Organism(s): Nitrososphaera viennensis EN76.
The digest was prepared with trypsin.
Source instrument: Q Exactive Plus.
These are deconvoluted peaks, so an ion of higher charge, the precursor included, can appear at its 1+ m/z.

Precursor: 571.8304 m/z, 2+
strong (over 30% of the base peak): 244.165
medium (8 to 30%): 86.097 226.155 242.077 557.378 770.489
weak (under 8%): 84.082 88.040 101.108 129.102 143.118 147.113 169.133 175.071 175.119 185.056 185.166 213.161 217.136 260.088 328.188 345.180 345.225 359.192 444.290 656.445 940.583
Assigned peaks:
175.119,y1+ +R
345.225,y3+ +GL
444.290,y4+ +V
557.378,y5+ +I
656.445,y6+ +V
770.489,y7+ +N
260.088,b3+ +DSG
185.056,b2-H2O+
242.077,b3-H2O+
88.040,a1+
175.071,a2+
86.097,imm(L/I)
Possible peptides:
  DSGLNVIVGLR 99%
Modified residues: none
Formula: C49H87N15O16
Precursor error: +0.6 ppm
Share of listed intensity explained: 33%
Cleavages seen: 7 of 10
From protein: Ketol-acid reductoisomerase (NADP(+)) (ilvC, A0A060HPS6)
Location: 39-49
Organism: Nitrososphaera viennensis